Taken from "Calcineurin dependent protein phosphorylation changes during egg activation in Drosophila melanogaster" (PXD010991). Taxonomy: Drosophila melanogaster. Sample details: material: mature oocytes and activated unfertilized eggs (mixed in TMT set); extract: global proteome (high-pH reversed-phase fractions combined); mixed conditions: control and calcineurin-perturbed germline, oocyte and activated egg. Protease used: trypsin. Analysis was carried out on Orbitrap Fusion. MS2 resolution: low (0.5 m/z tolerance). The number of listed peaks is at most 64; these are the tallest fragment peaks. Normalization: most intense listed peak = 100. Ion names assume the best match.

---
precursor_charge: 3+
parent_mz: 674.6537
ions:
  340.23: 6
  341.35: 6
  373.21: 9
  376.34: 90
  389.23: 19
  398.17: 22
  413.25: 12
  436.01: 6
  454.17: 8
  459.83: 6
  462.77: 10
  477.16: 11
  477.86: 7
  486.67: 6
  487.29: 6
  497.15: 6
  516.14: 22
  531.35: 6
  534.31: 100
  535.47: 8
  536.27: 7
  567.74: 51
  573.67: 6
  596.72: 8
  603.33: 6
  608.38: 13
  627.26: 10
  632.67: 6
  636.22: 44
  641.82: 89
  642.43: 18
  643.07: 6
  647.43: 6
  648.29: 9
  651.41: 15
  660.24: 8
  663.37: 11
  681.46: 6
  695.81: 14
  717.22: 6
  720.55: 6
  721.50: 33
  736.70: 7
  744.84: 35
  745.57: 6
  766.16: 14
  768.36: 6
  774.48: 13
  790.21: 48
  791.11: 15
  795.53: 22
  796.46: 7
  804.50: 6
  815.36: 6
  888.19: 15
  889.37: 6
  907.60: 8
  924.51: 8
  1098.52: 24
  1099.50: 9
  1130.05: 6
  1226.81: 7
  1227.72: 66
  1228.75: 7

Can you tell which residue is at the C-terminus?
Lysine, K.

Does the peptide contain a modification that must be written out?
Yes. To report: a TMT 6/10/11-plex tag on the N-terminus, phosphorylation on S1, phosphorylation on S5, oxidation on M10 and a TMT 6/10/11-plex tag on K13.

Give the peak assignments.
341.35 (y4^2+), 376.34 (y1), 398.17 (y5^2+), 462.77 (y6^2+), 477.16 (y2 or b2-NH3), 534.31 (y3), 535.47 (y3 isotope), 567.74 (y8^2+), 608.38 (b3), 641.82 (p-H3PO4^3+), 651.41 (y9^2+), 663.37 (y4-H2O), 681.46 (y4), 695.81 (b10-H3PO4^2+), 721.50 (b4), 744.84 (b10^2+), 795.53 (y5), 796.46 (y5 isotope), 888.19 (b5), 889.37 (b5 isotope), 924.51 (y6), 1098.52 (b7), 1099.50 (b7 isotope), 1227.72 (b8), 1228.75 (b8 isotope)

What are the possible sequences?
#1 [TMT6plex]-S[Phospho]PNLS[Phospho]PIENM[Oxidation]GTK[TMT6plex]	very high